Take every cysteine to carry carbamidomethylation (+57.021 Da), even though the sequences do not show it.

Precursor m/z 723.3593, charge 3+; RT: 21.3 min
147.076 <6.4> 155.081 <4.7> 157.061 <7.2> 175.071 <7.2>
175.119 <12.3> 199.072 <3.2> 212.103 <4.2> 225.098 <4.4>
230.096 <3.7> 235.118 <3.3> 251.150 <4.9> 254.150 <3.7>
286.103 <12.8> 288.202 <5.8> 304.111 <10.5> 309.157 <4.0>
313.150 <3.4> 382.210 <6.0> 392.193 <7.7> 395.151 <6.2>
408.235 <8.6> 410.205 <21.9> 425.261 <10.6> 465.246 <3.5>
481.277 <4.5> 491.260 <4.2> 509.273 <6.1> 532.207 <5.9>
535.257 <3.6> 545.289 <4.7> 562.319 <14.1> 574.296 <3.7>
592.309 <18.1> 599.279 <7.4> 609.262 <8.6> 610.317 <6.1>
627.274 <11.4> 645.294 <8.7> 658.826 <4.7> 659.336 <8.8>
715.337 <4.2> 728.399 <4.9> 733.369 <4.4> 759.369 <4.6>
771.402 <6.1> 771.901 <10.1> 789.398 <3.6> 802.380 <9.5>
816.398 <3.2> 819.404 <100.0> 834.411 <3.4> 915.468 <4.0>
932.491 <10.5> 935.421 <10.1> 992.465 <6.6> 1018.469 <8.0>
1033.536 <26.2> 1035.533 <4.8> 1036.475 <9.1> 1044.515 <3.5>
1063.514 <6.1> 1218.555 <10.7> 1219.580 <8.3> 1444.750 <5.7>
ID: SSEVSHPPNTVTIPCHHIR
Conf.: 0.99
Modified residues: only the fixed ones | Formula: C92H146N30O29S | Monoisotopic mass: 2167.0593 Da | Mass error: -1.5 ppm | Explained intensity: 73% | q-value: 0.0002 | Peptide ends: one end was not made by the enzyme
Interpreted peaks:
- y(6), 819.40
- y(8), 1033.54
- y(6)^2, 410.21
- y(4), 562.32
- b(3)-H2O, 286.10
- y(1), 175.12
- b(6), 627.27
- y(3), 425.26
- y(7), 932.49
- b(3), 304.11
- y(13)^2 iso1, 771.90
- b(9), 935.42
- y(6)-NH3, 802.38
- b(10), 1036.48
- PCHHI internal, 645.29
- y(3)-NH3, 408.24
- b(6)-H2O, 609.26
- b(10)-H2O, 1018.47
- a(6), 599.28
- b(2), 175.07
- b(2)-H2O, 157.06
- a(2), 147.08
- PCH internal, 395.15
- PPNTV internal, 509.27
- y(13)^2, 771.40
- PPNTVT internal, 610.32
- PCHH internal, 532.21
- y(2), 288.20
- y(12), 1444.75
- HI internal, 251.15
- y(4)-NH3, 545.29
- SH internal, 225.10
- PN internal, 212.10
- y(7)-NH3, 915.47
- PPN internal, 309.16
- PNT internal, 313.15
- HP internal, 235.12

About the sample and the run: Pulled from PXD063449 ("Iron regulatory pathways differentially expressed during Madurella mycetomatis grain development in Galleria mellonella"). Species: Madurella mycetomatis. Conditions of this sample: strain: MM55; material: mycelia; treatment: iron limitation; time: 7 days; medium: iron-deplete yeast nitrogen base with glucose and glutamine, pH 6.5; extract: SDS lysate, FASP tryptic digest. Enzyme: trypsin. MS2 spectra: HCD, acquired on Q Exactive.